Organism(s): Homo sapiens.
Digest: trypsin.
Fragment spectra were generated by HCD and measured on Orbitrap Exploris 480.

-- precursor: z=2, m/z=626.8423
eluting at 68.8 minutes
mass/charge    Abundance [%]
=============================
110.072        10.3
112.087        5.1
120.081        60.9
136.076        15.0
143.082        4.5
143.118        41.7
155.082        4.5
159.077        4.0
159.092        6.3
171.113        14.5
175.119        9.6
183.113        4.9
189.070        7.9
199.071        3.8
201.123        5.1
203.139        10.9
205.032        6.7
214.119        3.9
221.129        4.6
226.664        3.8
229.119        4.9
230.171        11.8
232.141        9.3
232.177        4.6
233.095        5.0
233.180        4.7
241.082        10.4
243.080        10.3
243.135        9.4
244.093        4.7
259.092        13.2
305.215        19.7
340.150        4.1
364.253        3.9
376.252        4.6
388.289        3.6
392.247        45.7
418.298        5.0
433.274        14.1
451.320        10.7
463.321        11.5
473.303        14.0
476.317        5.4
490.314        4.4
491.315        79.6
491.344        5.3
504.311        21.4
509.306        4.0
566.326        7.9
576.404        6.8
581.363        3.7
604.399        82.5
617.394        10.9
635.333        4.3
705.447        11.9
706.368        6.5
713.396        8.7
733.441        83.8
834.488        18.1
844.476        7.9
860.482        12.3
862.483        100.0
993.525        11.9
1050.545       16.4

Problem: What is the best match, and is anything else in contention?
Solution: (tmtpro)-SVLEEMGLA (confidence 99%)

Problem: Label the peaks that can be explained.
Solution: 143.12: int(GL-CO), 171.11: int(GL), 189.07: int(MG), 203.14: y2, 241.08: int(EE-H2O), 243.14: int(LE), 259.09: int(EE), 305.22: cleaved tag, 364.25: a1, 392.25: b1, 463.32: a2, 473.30: b2-H2O, 491.32: b2, 576.40: a3, 604.40: b3, 705.45: a4, 733.44: b4, 834.49: a5, 844.48: b5-H2O, 862.48: b5, 993.53: b6, 1050.55: b7

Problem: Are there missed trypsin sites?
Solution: It has none.

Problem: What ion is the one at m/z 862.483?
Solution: The annotation at m/z 862.483 is b5, which stands for the first 5 residues (SVLEE), charge 1+.